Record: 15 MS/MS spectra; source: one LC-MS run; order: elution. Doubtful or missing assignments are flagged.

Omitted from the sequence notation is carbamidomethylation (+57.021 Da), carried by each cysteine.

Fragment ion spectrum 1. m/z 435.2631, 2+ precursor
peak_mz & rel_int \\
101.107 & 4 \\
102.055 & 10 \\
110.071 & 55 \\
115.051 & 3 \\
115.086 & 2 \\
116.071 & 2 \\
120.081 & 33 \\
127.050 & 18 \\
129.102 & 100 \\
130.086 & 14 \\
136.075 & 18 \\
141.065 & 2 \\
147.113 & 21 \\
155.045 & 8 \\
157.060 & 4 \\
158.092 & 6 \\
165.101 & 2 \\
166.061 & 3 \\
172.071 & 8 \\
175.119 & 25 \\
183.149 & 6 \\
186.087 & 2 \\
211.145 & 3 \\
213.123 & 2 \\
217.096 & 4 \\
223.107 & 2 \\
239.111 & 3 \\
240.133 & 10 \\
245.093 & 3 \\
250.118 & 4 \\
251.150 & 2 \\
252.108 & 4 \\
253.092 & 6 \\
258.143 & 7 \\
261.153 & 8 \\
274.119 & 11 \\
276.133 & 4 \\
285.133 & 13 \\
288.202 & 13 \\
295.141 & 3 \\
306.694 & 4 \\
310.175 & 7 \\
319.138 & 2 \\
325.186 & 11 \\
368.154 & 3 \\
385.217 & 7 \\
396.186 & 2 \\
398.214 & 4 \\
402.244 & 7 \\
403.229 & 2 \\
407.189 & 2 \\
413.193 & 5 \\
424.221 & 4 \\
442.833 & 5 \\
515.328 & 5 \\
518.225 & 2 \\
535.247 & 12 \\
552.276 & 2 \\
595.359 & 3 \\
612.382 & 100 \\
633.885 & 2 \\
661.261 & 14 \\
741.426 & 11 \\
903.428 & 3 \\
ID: KEPLNIR
ID confidence: almost certain
Alternatives: none
Chemical formula: C38H68N12O11 | Protein match: Exodeoxyribonuclease III (Xth) (HMPREF9195_01815, A0AA87TEE0) | Order not shown by the fragments: none
Ions assigned: 612.38 = y5; 175.12 = y1; 288.20 = y2; 325.19 = int. PLN; 741.43 = y6; 240.13 = b2-H2O; 102.06 = E immonium; 402.24 = y3; 385.22 = y3-NH3; 258.14 = b2; 158.09 = y1-NH3; 515.33 = y4; 306.69 = y5 2+; 101.11 = a1; 595.36 = y5-NH3

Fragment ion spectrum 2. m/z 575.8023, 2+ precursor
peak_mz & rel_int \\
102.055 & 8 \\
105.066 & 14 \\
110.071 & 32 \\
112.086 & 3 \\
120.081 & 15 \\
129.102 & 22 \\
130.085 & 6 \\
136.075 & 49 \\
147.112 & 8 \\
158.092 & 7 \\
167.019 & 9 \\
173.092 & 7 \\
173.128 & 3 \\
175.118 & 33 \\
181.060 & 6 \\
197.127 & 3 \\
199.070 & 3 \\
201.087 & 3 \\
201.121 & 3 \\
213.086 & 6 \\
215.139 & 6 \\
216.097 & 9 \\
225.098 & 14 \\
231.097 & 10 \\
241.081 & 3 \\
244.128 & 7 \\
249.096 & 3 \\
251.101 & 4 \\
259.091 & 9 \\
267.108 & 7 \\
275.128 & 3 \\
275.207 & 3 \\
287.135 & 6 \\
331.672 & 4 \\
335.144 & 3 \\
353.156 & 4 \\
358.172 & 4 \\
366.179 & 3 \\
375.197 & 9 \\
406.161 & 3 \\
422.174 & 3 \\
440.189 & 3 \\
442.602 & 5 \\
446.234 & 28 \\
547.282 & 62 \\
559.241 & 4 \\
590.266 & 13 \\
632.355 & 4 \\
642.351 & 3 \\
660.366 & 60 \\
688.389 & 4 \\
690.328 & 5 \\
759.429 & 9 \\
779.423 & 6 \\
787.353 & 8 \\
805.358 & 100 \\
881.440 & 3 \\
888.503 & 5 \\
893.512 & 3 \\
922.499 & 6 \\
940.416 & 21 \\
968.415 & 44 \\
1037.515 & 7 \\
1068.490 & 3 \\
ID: EELFEEVKK
ID confidence: highly likely
Alternatives: none
Chemical formula: C52H83N11O18 | Protein match: Acyl carrier protein (acpP, A0AA87NNB5) | Order not shown by the fragments: E5-V7
Ions assigned: 129.10 = y1-H2O; 120.08 = F immonium; 231.10 = a2; 259.09 = b2; 102.06 = a1; 147.11 = y1; 779.42 = y6; 130.09 = y1-NH3; 632.36 = y5; 275.21 = y2; 241.08 = b2-H2O
Likely co-fragmented peptide: SQHSHIDYVLTAAER (3+), giving 175.12 = y1; 216.10 = b2; 353.16 = b3; 375.20 = y3; 440.19 = b4; 446.23 = y4; 547.28 = y5; 660.37 = y6; 690.33 = b6; 759.43 = y7; 805.36 = b7; 922.50 = y8; 968.42 = b8; 1037.52 = y9

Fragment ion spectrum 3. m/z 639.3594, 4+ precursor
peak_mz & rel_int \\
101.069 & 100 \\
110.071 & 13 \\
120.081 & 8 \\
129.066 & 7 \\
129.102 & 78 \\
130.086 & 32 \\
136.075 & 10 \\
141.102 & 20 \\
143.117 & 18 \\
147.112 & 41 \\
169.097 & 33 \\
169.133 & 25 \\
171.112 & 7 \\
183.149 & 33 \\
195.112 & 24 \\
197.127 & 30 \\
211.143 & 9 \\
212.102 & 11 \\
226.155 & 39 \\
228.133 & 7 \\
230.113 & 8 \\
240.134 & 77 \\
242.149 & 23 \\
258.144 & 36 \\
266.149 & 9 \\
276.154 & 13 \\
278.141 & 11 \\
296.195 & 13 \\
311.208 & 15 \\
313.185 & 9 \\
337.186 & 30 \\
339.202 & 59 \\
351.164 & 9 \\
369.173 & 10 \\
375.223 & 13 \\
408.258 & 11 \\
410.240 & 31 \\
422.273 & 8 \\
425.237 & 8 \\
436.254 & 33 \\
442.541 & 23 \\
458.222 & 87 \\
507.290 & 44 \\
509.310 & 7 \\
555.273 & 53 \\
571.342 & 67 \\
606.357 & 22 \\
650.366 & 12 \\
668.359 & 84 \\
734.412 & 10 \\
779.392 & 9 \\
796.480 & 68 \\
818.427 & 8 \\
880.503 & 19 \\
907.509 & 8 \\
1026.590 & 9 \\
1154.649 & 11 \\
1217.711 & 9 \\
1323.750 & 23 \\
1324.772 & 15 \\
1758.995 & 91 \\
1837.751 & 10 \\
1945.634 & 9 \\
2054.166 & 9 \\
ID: KEEAPIQPPAAVAVQTQPKPVVEK
ID confidence: highly likely
Alternatives: none
Chemical formula: C115H192N30O35 | Protein match: SPOR domain-containing protein (HMPREF9195_00887, A0AA87NMP4) | Order not shown by the fragments: K1-E2, E3-A4, P8-V12, A13-K19, P20-V21
Ions assigned: 101.07 = Q immonium; 1759.00 = y17; 458.22 = b4; 668.36 = b6; 129.10 = y1-H2O; 240.13 = b2-H2O; 571.34 = y5; 339.20 = int. PIQ; 555.27 = b5; 507.29 = int. PPAAVA; 147.11 = y1; 226.16 = int. PK; 258.14 = b2; 183.15 = int. PI-CO; 169.10 = int. AP; 436.25 = int. PIQP; 130.09 = y1-NH3; 410.24 = int. APIQ; 197.13 = int. PV; 337.19 = int. PPAA; 169.13 = int. PV-CO; 195.11 = int. PP; 242.15 = int. IQ; 1323.75 = y12; 141.10 = int. AP-CO; 143.12 = int. AV-CO; 296.20 = int. PVV; 375.22 = y3; 276.15 = y2; 278.14 = b5 2+; 212.10 = int. QT-H2O; 369.17 = b3-H2O; 779.39 = b7-NH3; 266.15 = int. PPA; 211.14 = int. PI; 313.19 = int. AAVA; 425.24 = int. PVVE; 230.11 = int. QT; 422.27 = int. PKPV; 171.11 = int. AV; 228.13 = int. VQ

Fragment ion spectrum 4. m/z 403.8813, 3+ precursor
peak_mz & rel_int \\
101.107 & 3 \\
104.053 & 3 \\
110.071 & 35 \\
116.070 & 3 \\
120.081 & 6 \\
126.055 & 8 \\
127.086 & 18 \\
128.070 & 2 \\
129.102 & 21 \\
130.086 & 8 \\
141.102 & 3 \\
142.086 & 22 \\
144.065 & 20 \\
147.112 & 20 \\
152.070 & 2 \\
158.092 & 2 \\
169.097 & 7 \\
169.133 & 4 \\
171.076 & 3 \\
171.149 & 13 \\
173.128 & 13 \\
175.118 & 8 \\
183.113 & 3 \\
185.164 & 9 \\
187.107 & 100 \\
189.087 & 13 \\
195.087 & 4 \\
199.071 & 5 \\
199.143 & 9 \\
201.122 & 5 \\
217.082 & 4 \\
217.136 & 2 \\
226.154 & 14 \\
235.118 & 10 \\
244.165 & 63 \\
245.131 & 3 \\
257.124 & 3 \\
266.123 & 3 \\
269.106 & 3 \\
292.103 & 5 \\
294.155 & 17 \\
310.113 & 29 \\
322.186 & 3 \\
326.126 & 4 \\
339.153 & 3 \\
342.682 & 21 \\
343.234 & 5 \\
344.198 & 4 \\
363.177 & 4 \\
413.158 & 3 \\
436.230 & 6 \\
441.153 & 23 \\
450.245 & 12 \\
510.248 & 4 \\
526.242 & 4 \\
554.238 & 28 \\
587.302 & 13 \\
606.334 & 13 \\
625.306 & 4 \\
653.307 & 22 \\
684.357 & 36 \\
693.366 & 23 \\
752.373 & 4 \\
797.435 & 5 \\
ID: DVDGHMLVVPK
ID confidence: highly likely
Alternatives: none
Chemical formula: C53H88N14O16S | Protein match: HIT domain-containing protein (HMPREF9195_01414, A0AA87NSM5) | Order not shown by the fragments: D1-V8
Ions assigned: 187.11 = a2; 244.17 = y2; 110.07 = H immonium; 310.11 = int. DGH; 441.15 = int. DGHM; 129.10 = y1-H2O; 147.11 = y1; 226.15 = y2-H2O; 130.09 = y1-NH3; 343.23 = y3; 344.20 = int. MLV; 326.13 = int. GHM; 104.05 = M immonium; 101.11 = K immonium

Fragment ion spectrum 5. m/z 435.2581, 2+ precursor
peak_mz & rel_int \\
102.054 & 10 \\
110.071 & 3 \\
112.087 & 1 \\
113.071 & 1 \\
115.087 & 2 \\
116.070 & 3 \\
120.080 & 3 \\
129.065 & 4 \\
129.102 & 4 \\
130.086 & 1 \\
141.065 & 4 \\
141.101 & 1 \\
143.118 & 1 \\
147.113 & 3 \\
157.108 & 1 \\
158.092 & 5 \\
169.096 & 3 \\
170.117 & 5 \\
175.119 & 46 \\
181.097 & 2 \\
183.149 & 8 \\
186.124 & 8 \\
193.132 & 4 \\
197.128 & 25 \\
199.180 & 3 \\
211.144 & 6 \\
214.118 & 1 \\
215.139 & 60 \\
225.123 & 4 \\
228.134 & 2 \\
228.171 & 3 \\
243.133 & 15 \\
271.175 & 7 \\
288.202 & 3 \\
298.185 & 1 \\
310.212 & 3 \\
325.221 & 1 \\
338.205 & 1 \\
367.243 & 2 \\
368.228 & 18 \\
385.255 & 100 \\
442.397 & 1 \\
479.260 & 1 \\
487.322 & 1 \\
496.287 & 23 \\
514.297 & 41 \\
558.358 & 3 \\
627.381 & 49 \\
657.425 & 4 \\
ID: ELIEPLR
ID confidence: almost certain
Alternatives: none
Chemical formula: C39H68N10O12 | Protein match: GMP synthase [glutamine-hydrolyzing] (guaA, A0AA87NSI4) | Order not shown by the fragments: E1-L2
Ions assigned: 385.26 = y3; 215.14 = a2; 627.38 = y5; 175.12 = y1; 514.30 = y4; 496.29 = y4-H2O; 368.23 = y3-NH3; 243.13 = b2; 102.05 = a1; 183.15 = int. PL-CO; 271.18 = y2-NH3; 211.14 = int. PL; 158.09 = y1-NH3; 225.12 = b2-H2O; 288.20 = y2; 367.24 = y3-H2O; 112.09 = R-NH3 immonium; 338.21 = b3-H2O; 157.11 = y1-H2O

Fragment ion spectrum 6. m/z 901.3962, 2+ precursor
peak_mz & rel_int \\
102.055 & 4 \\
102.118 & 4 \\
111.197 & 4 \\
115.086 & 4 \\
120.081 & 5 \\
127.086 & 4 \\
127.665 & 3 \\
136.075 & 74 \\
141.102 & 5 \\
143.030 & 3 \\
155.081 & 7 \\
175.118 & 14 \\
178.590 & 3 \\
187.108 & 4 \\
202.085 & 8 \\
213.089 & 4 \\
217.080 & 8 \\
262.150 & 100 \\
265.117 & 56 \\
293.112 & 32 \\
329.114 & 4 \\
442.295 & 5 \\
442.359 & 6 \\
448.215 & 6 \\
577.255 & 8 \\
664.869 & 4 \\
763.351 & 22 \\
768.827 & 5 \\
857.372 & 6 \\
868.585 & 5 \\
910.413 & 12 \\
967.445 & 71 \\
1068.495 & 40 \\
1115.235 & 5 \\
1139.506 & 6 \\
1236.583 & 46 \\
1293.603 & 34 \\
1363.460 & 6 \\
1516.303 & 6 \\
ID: YETDGPATGFSVEADSR
ID confidence: almost certain
Alternatives: none
Chemical formula: C76H112N20O31 | Protein match: Molecular chaperone Hsp33 (HMPREF9195_00067, A0AA87NW94) | Order not shown by the fragments: Y1-E2, T3-D4, P6-A7, S11-V12, A14-D15
Ions assigned: 262.15 = y2; 136.08 = Y immonium; 967.45 = y9; 265.12 = a2; 1236.58 = y12; 1068.50 = y10; 1293.60 = y13; 293.11 = b2; 763.35 = y7; 175.12 = y1; 910.41 = y8; 577.26 = y5; 217.08 = int. TD; 155.08 = int. GP; 448.22 = y4; 120.08 = F immonium; 102.06 = E immonium; 187.11 = int. SV; 127.09 = int. GP-CO

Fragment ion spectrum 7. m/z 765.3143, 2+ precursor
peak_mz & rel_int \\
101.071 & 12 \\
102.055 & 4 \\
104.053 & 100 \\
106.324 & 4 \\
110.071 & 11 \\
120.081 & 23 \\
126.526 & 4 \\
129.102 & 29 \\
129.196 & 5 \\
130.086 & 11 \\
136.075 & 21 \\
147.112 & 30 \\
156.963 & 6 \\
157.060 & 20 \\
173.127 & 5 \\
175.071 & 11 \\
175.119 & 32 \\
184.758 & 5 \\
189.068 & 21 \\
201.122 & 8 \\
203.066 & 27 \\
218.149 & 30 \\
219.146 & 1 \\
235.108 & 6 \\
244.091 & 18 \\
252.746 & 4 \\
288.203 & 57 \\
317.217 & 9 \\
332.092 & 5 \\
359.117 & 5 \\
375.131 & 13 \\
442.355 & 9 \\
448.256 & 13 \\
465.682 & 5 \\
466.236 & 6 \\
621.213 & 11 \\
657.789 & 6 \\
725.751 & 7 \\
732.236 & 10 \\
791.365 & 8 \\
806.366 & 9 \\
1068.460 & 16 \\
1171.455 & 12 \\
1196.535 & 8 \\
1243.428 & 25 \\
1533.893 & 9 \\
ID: SDMGADFDNEMVAK
ID confidence: almost certain
Alternatives: none
Chemical formula: C62H96N16O25S2 | Protein match: AB hydrolase-1 domain-containing protein (HMPREF9195_00587, A0AA87TFS0) | Order not shown by the fragments: S1-D2, M3-A5, D6-F7, D8-E10
Ions assigned: 104.05 = M immonium; 147.11 = y1; 218.15 = y2; 129.10 = y1-H2O; 203.07 = b2; 120.08 = F immonium; 189.07 = int. MG; 244.09 = int. NE; 1068.46 = y9; 448.26 = y4; 375.13 = int. NEM; 130.09 = y1-NH3; 175.07 = a2; 806.37 = y7; 317.22 = y3; 201.12 = y2-NH3; 359.12 = int. DNE; 102.06 = E immonium

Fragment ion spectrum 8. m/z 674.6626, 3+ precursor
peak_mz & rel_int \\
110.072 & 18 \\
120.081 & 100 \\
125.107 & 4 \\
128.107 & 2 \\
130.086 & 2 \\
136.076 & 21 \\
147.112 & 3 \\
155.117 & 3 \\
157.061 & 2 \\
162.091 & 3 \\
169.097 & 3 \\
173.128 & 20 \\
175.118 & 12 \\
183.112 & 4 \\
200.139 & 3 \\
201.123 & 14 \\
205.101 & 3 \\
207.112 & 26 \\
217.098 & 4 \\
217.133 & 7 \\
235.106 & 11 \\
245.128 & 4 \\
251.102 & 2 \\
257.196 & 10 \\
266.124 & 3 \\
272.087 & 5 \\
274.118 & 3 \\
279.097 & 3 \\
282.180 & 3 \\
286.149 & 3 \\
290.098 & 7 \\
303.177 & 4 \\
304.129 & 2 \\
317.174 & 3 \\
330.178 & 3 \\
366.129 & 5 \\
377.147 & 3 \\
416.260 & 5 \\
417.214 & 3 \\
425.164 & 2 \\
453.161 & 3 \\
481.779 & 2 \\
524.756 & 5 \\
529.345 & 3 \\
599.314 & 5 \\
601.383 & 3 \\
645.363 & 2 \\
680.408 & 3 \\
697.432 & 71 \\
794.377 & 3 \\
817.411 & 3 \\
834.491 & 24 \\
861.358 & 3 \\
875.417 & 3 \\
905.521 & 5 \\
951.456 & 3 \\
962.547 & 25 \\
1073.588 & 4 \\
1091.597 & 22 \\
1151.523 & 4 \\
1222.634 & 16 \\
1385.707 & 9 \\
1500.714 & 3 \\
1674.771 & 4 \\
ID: LSFSSDYMEGAHPAIIQR
ID confidence: almost certain
Alternatives: none
Chemical formula: C89H136N24O28S | Protein match: Aromatic amino acid beta-eliminating lyase/threonine aldolase domain-containing protein (HMPREF9195_01468, A0AA87NLP8) | Order not shown by the fragments: L1-S2, P13-A14
Ions assigned: 120.08 = F immonium; 697.43 = y6; 207.11 = int. SF-CO; 962.55 = y9; 834.49 = y7; 1091.60 = y10; 136.08 = Y immonium; 173.13 = a2; 110.07 = H immonium; 1222.63 = y11; 201.12 = b2; 175.12 = y1; 235.11 = int. SF; 1385.71 = y12; 290.10 = int. SSD; 416.26 = y3; 905.52 = y8; 272.09 = int. SSD-H2O; 366.13 = int. SDY; 183.11 = b2-H2O; 1674.77 = y15; 1073.59 = y10-H2O; 217.10 = int. SF-H2O; 303.18 = y2; 279.10 = int. DY; 529.35 = y4; 330.18 = b3-H2O; 282.18 = int. PAI; 169.10 = int. PA; 1500.71 = y13; 417.21 = b4-H2O; 266.12 = int. GAH; 680.41 = y6-NH3; 794.38 = y14 2+; 286.15 = y2-NH3; 453.16 = int. SSDY; 481.78 = y9 2+; 251.10 = int. DY-CO

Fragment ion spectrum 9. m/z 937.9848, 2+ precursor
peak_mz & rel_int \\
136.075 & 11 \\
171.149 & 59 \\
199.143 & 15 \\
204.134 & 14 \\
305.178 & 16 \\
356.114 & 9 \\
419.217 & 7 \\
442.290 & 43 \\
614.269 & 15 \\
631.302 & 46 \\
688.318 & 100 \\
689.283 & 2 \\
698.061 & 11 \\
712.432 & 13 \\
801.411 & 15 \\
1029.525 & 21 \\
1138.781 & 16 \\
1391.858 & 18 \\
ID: VVSGGGNYLLNIGPDNTGK
ID confidence: highly likely
Alternatives: none
Chemical formula: C81H131N23O28 | Protein match: alpha-L-fucosidase (HMPREF9195_01132, A0AA87NUF0) | Order not shown by the fragments: S3-N11, P14-D15, G18-K19
Ions assigned: 688.32 = y7; 171.15 = a2; 631.30 = y6; 305.18 = y3; 801.41 = y8; 199.14 = b2; 614.27 = y6-NH3; 204.13 = y2; 136.08 = Y immonium; 419.22 = y4

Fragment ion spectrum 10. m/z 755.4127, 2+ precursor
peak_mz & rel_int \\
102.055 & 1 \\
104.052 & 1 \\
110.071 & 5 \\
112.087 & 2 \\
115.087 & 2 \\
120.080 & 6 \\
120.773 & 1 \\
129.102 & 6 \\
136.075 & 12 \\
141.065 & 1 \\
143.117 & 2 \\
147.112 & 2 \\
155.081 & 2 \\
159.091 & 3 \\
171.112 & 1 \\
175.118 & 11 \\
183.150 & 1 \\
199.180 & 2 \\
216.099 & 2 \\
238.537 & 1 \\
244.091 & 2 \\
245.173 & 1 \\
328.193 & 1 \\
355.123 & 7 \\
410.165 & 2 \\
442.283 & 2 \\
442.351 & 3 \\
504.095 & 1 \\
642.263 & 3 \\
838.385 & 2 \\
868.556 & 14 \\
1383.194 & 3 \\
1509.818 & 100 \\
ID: [-17.0265]-QENMRPVLITGLR
ID confidence: highly likely
Alternatives: none
Chemical formula: C65H112N20O19S | Protein match: Uncharacterized protein (HMPREF9195_01999, A0AA87TE66) | Order not shown by the fragments: Q1-N3, M4-R5, P6-V7, L8-L12
Ions assigned: 1509.82 = precursor; 868.56 = y8; 175.12 = y1; 355.12 = b3; 642.26 = b5; 838.39 = b7; 112.09 = R-NH3 immonium; 102.06 = E immonium; 104.05 = M immonium; 328.19 = y3-NH3

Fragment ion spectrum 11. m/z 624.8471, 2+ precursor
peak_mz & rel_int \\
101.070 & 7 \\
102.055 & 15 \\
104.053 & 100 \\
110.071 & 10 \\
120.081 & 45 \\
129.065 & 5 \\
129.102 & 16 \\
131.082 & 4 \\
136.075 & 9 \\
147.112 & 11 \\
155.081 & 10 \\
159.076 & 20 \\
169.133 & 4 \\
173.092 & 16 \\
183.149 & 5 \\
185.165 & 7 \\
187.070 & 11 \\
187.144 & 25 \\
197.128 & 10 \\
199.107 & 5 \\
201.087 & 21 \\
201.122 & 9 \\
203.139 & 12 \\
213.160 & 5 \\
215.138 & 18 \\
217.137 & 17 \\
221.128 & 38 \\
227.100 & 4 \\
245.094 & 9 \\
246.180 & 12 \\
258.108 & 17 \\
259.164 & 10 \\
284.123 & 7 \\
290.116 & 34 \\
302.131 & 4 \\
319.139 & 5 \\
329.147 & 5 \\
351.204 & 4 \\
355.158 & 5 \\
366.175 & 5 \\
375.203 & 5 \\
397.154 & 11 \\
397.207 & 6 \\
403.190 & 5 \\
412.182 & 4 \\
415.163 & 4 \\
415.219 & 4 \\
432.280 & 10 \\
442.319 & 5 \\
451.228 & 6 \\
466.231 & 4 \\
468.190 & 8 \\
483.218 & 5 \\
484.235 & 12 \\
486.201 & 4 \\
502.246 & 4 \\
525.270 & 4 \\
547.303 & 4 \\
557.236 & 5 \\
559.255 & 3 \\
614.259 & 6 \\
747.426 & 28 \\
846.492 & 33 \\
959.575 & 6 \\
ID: TGMIVSLDSVVK
ID confidence: almost certain
Alternatives: none
Chemical formula: C54H97N13O18S | Protein match: ABC transporter domain-containing protein (HMPREF9195_01037, A0AA87NMI0) | Order not shown by the fragments: T1-G2, S6-L7, S9-V10
Ions assigned: 104.05 = M immonium; 290.12 = b3; 846.49 = y8; 747.43 = y7; 159.08 = b2; 129.10 = y1-H2O; 246.18 = y2; 147.11 = y1; 432.28 = y4; 284.12 = int. DSV-H2O; 959.58 = y9; 131.08 = a2; 302.13 = int. DSV; 547.30 = y5; 415.22 = int. VSLD

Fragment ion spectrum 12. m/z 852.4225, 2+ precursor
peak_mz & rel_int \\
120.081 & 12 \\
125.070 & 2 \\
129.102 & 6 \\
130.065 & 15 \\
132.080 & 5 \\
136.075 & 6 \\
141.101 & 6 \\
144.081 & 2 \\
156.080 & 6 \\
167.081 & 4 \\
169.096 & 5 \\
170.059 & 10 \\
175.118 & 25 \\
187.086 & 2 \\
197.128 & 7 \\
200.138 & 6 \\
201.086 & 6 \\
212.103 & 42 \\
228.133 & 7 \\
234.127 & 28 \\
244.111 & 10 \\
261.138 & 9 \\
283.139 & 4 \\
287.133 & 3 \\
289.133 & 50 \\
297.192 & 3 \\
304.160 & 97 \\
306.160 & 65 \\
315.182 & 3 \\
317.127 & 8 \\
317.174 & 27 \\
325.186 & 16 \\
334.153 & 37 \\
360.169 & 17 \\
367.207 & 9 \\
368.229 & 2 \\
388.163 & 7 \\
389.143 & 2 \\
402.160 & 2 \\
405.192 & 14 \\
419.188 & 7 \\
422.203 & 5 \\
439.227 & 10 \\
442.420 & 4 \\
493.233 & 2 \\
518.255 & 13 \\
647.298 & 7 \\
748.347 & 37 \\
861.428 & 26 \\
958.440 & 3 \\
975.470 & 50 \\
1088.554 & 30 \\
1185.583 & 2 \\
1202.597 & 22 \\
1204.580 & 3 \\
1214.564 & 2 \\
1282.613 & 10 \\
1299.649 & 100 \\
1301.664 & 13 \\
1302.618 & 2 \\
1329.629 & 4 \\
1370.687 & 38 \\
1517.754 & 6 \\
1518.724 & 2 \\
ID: WFAPNLNLTEVDER
ID confidence: almost certain
Alternatives: none
Chemical formula: C77H114N20O24 | Protein match: Ketosynthase family 3 (KS3) domain-containing protein (HMPREF9195_00727, A0AA87NND1) | Order not shown by the fragments: none
Ions assigned: 1299.65 = y11; 304.16 = y2; 306.16 = a2; 975.47 = y8; 212.10 = int. PN; 1370.69 = y12; 334.15 = b2; 748.35 = y6; 1088.55 = y9; 861.43 = y7; 175.12 = y1; 1202.60 = y10; 325.19 = int. PNL; 405.19 = b3; 518.26 = y4; 120.08 = F immonium; 439.23 = int. PNLN; 1282.61 = y11-NH3; 647.30 = y5; 419.19 = y3; 228.13 = int. NL; 141.10 = int. AP-CO; 200.14 = int. NL-CO; 1517.75 = y13; 169.10 = int. AP; 283.14 = int. APN; 958.44 = y8-NH3; 287.13 = y2-NH3; 402.16 = y3-NH3

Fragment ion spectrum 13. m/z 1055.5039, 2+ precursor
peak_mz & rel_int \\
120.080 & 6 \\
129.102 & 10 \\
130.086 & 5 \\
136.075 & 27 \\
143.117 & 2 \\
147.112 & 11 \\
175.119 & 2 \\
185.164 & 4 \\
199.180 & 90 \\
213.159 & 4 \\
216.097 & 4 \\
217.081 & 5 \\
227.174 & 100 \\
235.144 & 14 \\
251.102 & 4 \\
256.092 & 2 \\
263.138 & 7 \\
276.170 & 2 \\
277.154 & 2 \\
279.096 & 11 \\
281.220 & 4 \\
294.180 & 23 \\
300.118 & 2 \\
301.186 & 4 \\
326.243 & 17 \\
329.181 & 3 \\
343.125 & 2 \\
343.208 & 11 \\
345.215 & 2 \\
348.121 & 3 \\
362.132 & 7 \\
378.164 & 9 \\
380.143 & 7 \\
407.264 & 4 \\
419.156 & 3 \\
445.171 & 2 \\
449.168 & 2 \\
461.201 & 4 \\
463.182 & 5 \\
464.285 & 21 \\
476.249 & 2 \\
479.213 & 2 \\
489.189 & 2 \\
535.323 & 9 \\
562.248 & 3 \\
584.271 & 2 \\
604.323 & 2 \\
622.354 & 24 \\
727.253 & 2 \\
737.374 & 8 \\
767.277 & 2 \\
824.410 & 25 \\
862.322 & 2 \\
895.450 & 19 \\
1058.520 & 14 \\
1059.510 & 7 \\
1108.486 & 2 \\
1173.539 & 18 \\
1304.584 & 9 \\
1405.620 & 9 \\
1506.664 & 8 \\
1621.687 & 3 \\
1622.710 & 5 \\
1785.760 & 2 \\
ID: IIVYDTTMDYASDSAGLFK
ID confidence: almost certain
Alternatives: none
Chemical formula: C95H144N20O32S | Protein match: ABC transporter substrate-binding protein PnrA-like domain-containing protein (HMPREF9195_01189, A0AA87NRV4) | Order not shown by the fragments: none
Ions assigned: 227.17 = b2; 199.18 = a2; 136.08 = Y immonium; 824.41 = y8; 622.35 = y6; 294.18 = y2; 464.29 = y4; 895.45 = y9; 1173.54 = y11; 326.24 = b3; 1058.52 = y10; 235.14 = int. VY-CO; 279.10 = int. YD; 147.11 = y1; 129.10 = y1-H2O; 378.16 = int. VYD; 535.32 = y5; 1405.62 = y13; 1304.58 = y12; 737.37 = y7; 1506.66 = y14; 362.13 = int. YDT-H2O; 263.14 = int. VY; 380.14 = int. YDT; 120.08 = F immonium; 217.08 = int. DT; 130.09 = y1-NH3; 185.16 = int. IV-CO; 251.10 = int. YD-CO; 213.16 = int. IV; 216.10 = int. SAG; 407.26 = y3; 348.12 = int. TMD; 1621.69 = y15; 329.18 = int. SAGL; 479.21 = int. VYDT; 449.17 = int. DTTM; 277.15 = y2-NH3; 276.17 = y2-H2O

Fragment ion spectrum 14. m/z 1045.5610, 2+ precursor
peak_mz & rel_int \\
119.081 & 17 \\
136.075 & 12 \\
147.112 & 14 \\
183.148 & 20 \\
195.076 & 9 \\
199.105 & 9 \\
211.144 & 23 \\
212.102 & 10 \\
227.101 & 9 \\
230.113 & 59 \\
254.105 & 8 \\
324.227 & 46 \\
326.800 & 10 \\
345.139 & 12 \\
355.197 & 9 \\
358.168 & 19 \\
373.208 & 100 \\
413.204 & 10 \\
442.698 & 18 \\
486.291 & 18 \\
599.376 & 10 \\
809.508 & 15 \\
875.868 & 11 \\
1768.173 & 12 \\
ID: TQQTDISGGVFFPILLPEK
ID confidence: highly likely
Alternatives: none
Chemical formula: C97H152N22O29 | Protein match: Bacterial surface antigen (D15) domain-containing protein (HMPREF9195_01958, A0AA87NLP9) | Order not shown by the fragments: T1-Q2, T4-F12, P13-I14, P17-E18
Ions assigned: 373.21 = y3; 230.11 = b2; 324.23 = int. PIL; 211.14 = int. PI; 183.15 = int. PI-CO; 358.17 = b3; 486.29 = y4; 809.51 = y7; 147.11 = y1; 345.14 = int. QTD; 599.38 = y5; 212.10 = b2-H2O; 199.11 = int. PE-CO; 355.20 = y3-H2O; 227.10 = int. PE

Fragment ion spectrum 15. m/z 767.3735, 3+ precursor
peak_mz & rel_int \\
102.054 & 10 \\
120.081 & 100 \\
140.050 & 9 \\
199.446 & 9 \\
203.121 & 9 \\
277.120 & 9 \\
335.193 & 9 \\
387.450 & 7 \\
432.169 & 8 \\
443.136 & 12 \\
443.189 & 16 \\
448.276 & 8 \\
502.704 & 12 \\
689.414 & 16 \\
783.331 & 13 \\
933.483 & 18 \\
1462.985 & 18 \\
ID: QDYINNLFEMVEDLQLSTK
ID confidence: about even
Alternatives: none
Ions assigned: 120.08 = F immonium; 933.48 = y8; 689.41 = y6; 102.05 = E immonium; 277.12 = int. FE; 335.19 = y3; 448.28 = y4

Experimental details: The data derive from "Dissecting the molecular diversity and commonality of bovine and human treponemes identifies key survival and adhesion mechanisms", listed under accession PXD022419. Sample conditions: material: cell pellet. Peptides were generated by digestion with trypsin. Analysis was carried out on Q Exactive.